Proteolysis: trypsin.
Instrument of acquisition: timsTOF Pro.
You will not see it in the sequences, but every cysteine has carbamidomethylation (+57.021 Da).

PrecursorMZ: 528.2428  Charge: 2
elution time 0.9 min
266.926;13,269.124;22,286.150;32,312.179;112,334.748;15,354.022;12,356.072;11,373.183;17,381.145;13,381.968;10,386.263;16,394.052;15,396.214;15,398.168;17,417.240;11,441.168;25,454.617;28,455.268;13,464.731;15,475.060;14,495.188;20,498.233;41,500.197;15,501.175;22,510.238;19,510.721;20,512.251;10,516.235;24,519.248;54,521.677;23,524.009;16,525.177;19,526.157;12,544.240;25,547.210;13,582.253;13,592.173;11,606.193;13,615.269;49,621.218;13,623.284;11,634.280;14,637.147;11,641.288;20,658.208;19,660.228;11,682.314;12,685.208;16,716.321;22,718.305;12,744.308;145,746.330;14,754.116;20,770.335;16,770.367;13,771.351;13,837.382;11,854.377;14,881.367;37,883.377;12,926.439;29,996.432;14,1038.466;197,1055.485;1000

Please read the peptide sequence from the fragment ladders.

The 2+ precursor ion, m/z 528.2428, has neutral mass 1054.471 Da.

Take water plus a proton (19.018) as the start and read the y series from the C-terminus:
y2 312.179: +293.161 = a gap that could be H + R
y4 512.251: +200.072 = a gap that could be A + E
y5 641.288: +129.037 = E
y6 770.335: +129.047 = E
y7 926.439: +156.104 = R
The whole peptide (MH+) lies 129.04 above the last y ion, matching E

Here is the b series, read from the N-terminus and starting from a proton (1.007):
b2 286.150: +285.143 = a gap that could be E + R, or V + W
b4 544.240: +258.090 = perhaps E + E
b5 615.269: +71.029 = A
b6 744.308: +129.039 = E
b7 881.367: +137.059 = H
From the last b ion to the whole peptide (MH+, less water): 156.10 = R

The match is EREEAEHR (calculated mass 1054.479 Da).

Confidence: 0.90
Annotation: 1055.485 [p], 744.308 [b6], 312.179 [y2], 519.248 [p-H2O 2+], 615.269 [b5], 881.367 [b7], 286.150 [b2], 926.439 [y7], 544.240 [b4], 516.235 [a4], 269.124 [b2-NH3], 641.288 [y5], 398.168 [b3-NH3], 770.335 [y6], 623.284 [y5-H2O], 512.251 [y4]